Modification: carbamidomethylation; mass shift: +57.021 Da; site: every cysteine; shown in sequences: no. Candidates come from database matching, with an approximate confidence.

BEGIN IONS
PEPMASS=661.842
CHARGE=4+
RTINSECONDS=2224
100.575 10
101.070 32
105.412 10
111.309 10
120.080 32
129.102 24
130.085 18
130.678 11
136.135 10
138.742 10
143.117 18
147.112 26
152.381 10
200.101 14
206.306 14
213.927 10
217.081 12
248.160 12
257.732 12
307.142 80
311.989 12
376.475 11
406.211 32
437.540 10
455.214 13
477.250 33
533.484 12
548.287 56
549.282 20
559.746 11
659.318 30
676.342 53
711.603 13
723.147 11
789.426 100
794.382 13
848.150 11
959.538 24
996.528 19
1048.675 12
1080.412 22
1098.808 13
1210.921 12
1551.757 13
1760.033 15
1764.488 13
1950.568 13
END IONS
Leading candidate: QRVSRNRDAPEGGFDAVLQAAVCK (90%)
Modifications: only the fixed ones | Backbone bonds with an ion: 8 of 23 | Residues whose order the peaks leave open: Q1-D15, A16-V17
Fragment matches: 789.426 (y7), 307.142 (y2), 548.287 (y5), 676.342 (y6), 477.250 (y4), 120.080 (immonium F), 101.070 (a1), 406.211 (y3), 659.318 (y6-NH3), 147.112 (y1), 129.102 (y1-H2O), 959.538 (y9), 130.085 (y1-NH3), 200.101 (int(QA))

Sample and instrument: Species sampled: Homo sapiens. For digestion, trypsin was used. Fragmented by HCD.